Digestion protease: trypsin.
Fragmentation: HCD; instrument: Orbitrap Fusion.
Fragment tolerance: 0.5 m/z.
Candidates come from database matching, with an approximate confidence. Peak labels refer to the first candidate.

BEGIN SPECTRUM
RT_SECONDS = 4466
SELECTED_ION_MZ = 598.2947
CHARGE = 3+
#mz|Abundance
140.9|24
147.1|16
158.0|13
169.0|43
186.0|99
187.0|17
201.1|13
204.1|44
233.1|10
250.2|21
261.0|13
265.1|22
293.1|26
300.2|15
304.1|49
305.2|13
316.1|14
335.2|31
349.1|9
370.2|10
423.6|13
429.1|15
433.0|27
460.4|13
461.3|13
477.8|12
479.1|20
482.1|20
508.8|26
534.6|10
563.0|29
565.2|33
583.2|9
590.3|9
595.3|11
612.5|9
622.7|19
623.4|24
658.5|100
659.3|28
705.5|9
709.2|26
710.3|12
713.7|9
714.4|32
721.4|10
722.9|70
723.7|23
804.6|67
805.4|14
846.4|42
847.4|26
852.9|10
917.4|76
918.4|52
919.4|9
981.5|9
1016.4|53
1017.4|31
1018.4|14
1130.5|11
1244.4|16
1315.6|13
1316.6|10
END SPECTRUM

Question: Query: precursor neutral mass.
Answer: With 1.00728 as the proton mass, (m/z − 1.00728) × 3 = 1791.862 Da.

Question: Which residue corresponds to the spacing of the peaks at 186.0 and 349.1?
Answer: The gap equals 163.1 and corresponds to tyrosine (Y), which has a residue mass of 163.1.

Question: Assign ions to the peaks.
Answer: y(1) +K at 147.1, y(2) +G at 204.1, y(3) +M at 335.2, y(4) +F at 482.1, y(5) +L at 595.3, y(6) +N at 709.2, y(7) +H at 846.4, y(7)^2 at 423.6, y(8) +A at 917.4, y(9) +V at 1016.4, y(9)^2 at 508.8, y(10)^2 +I at 565.2, y(11)^2 +D at 622.7, y(12) +A at 1315.6, y(12)^2 at 658.5, y(13)^2 +E at 722.9, y(14)^2 +Y at 804.6, b(2) +AN at 186.0, b(3) +Y at 349.1, b(2)-NH3 at 169.0, a(2) at 158.0, y(6) M+1 at 710.3, y(7) M+1 at 847.4, y(8) M+1 at 918.4, y(9) M+1 at 1017.4, y(12) M+1 at 1316.6

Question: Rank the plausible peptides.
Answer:
1. ANYEADIVAHNLFMGK (prob. 99%)

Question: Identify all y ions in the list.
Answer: y1, y2, y3, y4, y5, y6, y7, y8, y9, y10, y11, y12, y13 and y14.